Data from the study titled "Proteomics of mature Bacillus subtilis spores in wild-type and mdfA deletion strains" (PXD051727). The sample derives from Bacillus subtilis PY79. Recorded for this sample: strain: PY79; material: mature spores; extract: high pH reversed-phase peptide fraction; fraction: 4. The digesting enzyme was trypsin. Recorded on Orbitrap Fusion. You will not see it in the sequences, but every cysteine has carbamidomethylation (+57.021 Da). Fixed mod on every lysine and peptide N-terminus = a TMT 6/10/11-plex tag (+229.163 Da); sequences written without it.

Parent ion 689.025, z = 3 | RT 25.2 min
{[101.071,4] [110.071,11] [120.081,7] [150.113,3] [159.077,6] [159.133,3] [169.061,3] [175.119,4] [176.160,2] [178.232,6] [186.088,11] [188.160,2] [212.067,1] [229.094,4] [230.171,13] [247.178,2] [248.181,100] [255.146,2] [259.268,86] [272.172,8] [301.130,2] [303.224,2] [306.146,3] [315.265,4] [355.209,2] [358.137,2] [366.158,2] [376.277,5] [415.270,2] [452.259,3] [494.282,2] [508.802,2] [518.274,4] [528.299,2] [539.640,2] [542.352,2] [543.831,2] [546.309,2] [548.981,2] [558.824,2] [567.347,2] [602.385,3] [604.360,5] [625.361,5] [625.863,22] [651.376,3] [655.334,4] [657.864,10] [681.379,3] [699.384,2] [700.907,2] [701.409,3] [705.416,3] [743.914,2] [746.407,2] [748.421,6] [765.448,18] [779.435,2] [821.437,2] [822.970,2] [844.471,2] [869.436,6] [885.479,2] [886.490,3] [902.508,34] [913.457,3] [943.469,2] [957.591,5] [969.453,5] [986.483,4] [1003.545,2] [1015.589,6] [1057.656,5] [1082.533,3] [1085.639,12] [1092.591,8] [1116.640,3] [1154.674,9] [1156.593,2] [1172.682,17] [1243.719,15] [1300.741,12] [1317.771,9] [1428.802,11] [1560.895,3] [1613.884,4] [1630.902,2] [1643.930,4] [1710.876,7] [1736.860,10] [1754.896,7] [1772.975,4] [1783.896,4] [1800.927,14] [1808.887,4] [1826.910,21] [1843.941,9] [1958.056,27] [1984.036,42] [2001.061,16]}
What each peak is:
| m/z | ion |
|---|---|
| 415.270 | b3^2 |
| 957.591 | b4 |
| 1172.682 | b6 |
| 1243.719 | b7 |
| 1300.741 | b8 |
| 1428.802 | b9 |
| 1613.884 | b11 |
| 159.077 | y2-H2O |
| 306.146 | y3-H2O |
| 1154.674 | b6-H2O |
| 101.071 | immonium Q |
| 120.081 | immonium F |
| 230.171 | intact tag |
Plausible peptides:
#1 KQNQQSAGQQGQFGT [favoured]
Observed mass: 2064.053 Da